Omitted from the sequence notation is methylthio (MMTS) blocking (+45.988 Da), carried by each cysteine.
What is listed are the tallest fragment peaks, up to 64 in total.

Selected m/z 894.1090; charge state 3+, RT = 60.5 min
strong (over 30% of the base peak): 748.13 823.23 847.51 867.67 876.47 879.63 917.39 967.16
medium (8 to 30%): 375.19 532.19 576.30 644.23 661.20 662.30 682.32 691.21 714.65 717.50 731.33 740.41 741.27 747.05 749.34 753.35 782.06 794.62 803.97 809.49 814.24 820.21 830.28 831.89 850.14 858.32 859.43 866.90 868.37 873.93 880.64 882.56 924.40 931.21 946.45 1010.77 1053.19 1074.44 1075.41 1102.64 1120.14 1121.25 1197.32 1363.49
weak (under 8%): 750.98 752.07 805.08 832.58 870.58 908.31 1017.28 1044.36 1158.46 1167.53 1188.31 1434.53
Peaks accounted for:
748.13,y6
823.23,b17-H2O²⁺
967.16,b20²⁺
847.51,y7
917.39,b19²⁺
867.67,b18²⁺
794.62,y16²⁺
1053.19,y21²⁺
375.19,y3
661.20,y5
1197.32,b24²⁺
873.93,y18²⁺
803.97,b16²⁺
731.33,y6-NH3
753.35,b15²⁺
820.21,b7
931.21,y19²⁺
946.45,y8
532.19,y4
830.28,y7-NH3
1010.77,b21²⁺
576.30,b5
662.30,y5 iso1
1074.44,y10
682.32,b13²⁺
691.21,b6
644.23,y5-NH3
1102.64,y22²⁺
1363.49,b13
1434.53,b14
1167.53,y23²⁺
908.31,b19-H2O²⁺
1017.28,y9
832.58,b17²⁺
Candidates:
* TFVEVDEN[+0.9840]GTQAAAATGAVVSER[+0.9840]SLR (low, 50%)
* TFVEVDENGTQ[+0.9840]AAAATGAVVSER[+0.9840]SLR (very low, 15%)
Measured neutral mass: 2679.305 Da

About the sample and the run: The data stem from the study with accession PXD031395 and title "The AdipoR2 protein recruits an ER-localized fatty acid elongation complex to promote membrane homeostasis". The study's record names Caenorhabditis elegans and Homo sapiens. Sample conditions: material: whole worms; extract: anti-HA immunoprecipitate; method: Orbitrap Fusion, CID ion trap. Digestion was done with trypsin. Fragmentation by CID. Expect fragment mass errors of up to 0.5 m/z.